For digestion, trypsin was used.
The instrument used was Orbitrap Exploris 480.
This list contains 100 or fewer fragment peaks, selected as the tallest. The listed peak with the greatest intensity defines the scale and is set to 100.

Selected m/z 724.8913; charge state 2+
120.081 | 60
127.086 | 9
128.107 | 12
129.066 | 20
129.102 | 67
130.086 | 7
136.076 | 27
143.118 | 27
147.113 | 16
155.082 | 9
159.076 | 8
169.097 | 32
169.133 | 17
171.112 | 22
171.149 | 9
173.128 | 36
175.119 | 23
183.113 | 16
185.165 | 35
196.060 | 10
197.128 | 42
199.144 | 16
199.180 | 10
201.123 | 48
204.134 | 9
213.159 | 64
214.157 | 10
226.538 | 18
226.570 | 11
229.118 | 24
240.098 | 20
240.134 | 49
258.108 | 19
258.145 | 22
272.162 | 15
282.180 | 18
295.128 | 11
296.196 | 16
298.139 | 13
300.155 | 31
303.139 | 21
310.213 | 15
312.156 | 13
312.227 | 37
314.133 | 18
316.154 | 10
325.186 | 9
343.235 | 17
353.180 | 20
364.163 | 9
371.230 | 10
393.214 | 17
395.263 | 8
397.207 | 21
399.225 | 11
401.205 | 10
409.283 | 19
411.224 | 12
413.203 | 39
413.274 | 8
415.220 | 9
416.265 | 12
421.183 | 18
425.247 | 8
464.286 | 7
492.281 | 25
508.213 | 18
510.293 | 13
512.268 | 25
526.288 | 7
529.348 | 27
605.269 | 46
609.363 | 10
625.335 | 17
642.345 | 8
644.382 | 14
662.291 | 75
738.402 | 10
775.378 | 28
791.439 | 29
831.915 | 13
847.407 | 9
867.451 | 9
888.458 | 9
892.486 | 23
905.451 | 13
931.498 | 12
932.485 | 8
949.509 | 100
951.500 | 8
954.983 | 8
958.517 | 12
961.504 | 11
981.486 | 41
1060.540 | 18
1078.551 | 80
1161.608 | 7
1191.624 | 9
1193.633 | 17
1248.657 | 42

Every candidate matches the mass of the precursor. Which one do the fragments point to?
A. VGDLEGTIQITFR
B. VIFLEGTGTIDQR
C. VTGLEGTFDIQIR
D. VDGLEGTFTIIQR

C
Series b and y, matched ions: 1 for A, 2 for B, 12 for C and 3 for D.

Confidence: near certain
What each peak is: 120.081 [Imm-F] | 173.128 [a2] | 175.119 [y1] | 183.113 [b2-H2O] | 201.123 [b2] | 240.134 [b3-H2O] | 258.145 [b3] | 272.162 [int(TGL)] | 300.155 [int(GLE)] | 343.235 [a4] | 371.230 [b4] | 401.205 [int(TGLE)] | 416.265 [y3] | 529.348 [y4] | 791.439 [y6] | 892.486 [y7] | 931.498 [y8-H2O] | 932.485 [y8-NH3] | 949.509 [y8] | 1060.540 [y9-H2O] | 1078.551 [y9] | 1191.624 [y10] | 1248.657 [y11]